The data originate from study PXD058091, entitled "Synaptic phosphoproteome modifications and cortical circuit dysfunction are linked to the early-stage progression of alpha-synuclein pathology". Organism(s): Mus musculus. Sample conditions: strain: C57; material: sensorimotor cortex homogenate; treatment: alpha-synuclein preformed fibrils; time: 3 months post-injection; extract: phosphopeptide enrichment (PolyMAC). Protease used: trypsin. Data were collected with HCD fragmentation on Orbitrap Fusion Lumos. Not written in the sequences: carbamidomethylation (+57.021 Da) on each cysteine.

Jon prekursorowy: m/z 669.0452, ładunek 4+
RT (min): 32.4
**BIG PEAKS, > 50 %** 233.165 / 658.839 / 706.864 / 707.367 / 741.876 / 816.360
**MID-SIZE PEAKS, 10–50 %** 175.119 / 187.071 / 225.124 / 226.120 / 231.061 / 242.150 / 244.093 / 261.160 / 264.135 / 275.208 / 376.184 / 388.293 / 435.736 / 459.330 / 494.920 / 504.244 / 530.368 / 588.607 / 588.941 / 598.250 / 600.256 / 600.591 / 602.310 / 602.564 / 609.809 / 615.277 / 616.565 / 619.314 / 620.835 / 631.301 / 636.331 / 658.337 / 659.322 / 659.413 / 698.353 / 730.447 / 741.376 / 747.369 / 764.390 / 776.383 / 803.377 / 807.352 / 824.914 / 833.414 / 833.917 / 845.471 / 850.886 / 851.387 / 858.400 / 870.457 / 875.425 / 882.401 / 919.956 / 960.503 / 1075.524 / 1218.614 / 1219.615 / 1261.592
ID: FIDKDQQPS(+79.97)GSEGEDDDAEAALKK
ID confidence: fair
Other contenders: FIDKDQQPSGS(+79.97)EGEDDDAEAALKK (speculative)
Taxon: Mus musculus
Marked peaks, taking the likeliest candidate: 233.17 (a2); 261.16 (b2); 275.21 (y2); 376.18 (b3); 388.29 (y3); 459.33 (y4); 530.37 (y5); 600.26 (y17^3); 600.59 (y17^3+i); 619.31 (b5); 631.30 (y12^2); 659.41 (y6); 730.45 (y7); 747.37 (b6); 845.47 (y8); 850.89 (y17-98^2); 851.39 (y17-98^2+i); 858.40 (b7-17); 875.43 (b7); 960.50 (y9); 1075.52 (y10); 1261.59 (y12)